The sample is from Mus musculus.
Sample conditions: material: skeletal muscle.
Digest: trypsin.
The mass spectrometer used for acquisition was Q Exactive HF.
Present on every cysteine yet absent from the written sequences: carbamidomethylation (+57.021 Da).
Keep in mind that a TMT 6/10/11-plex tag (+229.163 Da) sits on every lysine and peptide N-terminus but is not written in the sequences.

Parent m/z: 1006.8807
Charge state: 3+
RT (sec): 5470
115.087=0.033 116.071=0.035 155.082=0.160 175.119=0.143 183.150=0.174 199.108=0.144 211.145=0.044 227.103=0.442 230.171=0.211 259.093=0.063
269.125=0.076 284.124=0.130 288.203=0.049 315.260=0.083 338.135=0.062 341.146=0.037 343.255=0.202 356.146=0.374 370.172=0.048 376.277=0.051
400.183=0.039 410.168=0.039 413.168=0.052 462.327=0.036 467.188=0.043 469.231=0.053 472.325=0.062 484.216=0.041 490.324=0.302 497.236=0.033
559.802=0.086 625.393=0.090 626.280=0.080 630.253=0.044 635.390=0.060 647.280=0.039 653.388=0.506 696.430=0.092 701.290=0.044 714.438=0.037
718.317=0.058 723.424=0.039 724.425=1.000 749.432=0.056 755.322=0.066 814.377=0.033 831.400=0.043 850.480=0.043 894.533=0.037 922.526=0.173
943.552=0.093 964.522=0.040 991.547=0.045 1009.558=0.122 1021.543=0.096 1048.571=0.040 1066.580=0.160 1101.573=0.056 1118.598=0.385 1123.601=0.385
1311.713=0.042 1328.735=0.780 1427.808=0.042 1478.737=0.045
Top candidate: LFYAPTSGGPEELVPIPGNTNYAILR 99%
Precursor mass error: +4.6 ppm | Explained intensity: 91% | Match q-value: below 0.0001 | Observed mass: 3017.620 Da | Order taken from the database: P5-T6, P10-E12, P15-I16, A23-I24
Fragment ions: 724.425 b4, 1328.735 y12, 653.388 b3, 227.103 PE internal, 1118.598 y10, 1123.601 b9, 356.146 PEE internal, 490.324 b2, 230.171 cleaved tag, 343.255 b1, 183.150 PI-CO internal, 922.526 b6, 1066.580 b8, 155.082 GP internal, 199.108 PT internal, 175.119 y1, 284.124 GPE internal, 1009.558 b7, 1021.543 y9, 696.430 a4, 625.393 a3, 559.802 y10++, 315.260 a1, 269.125 PGN internal, 259.093 EE internal, 338.135 PEE-H2O internal, 472.325 y4, 635.390 y5, 1101.573 y10-NH3, 749.432 y6, 469.231 PEEL internal, 413.168 GPEE internal, 288.203 y2, 370.172 PGNT internal, 1478.737 b12, 991.547 b7-H2O, 211.145 PI internal, 850.480 y7, 1427.808 y13, 1311.713 y12-NH3, 484.216 PGNTN internal, 1048.571 b8-H2O, 964.522 y8, 647.280 PGNTNY internal, 400.183 PTSGG internal, 341.146 GGPE internal, 894.533 a6, 462.327 a2, 497.236 PTSGGP internal